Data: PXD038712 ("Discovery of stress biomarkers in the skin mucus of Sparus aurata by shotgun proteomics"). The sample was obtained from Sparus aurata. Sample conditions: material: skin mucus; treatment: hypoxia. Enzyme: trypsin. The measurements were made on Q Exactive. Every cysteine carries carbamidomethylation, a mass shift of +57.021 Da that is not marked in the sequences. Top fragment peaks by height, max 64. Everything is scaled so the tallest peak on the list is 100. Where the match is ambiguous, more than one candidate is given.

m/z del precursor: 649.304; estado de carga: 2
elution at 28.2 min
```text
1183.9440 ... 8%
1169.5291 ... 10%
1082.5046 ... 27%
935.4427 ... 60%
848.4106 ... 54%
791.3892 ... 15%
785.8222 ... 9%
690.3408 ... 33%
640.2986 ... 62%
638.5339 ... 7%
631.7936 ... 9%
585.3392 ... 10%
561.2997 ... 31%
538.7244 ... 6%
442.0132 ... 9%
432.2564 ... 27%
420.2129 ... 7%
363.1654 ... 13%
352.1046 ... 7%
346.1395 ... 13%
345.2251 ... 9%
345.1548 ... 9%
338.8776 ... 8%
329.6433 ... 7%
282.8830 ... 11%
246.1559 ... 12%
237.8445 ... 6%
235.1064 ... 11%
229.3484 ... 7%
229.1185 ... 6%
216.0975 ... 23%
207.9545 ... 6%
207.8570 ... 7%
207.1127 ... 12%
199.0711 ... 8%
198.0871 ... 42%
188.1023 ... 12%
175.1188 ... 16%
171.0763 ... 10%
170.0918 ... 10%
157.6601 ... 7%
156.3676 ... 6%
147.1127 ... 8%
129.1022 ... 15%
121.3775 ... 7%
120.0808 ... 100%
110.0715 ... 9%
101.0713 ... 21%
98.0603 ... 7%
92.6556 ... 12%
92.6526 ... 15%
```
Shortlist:
  QSFSGTEESVAR | 99%
Mods: none
Intensity explained: 71%
Species: Sparus aurata
Observed mass: 1296.593 Da
Annotation: 175.12 y1 +R | 246.16 y2 +A | 345.23 y3 +V | 432.26 y4 +S | 561.30 y5 +E | 690.34 y6 +E | 791.39 y7 +T | 848.41 y8 +G | 935.44 y9 +S | 1082.50 y10 +F | 216.10 b2 +QS | 363.17 b3 +F | 198.09 b2-18 | 199.07 b2-17 | 345.15 b3-18 | 346.14 b3-17 | 101.07 a1 | 188.10 a2 | 640.30 prec-18^2 | 207.11 internal-SF-28 | 235.11 internal-SF | 120.08 immonium F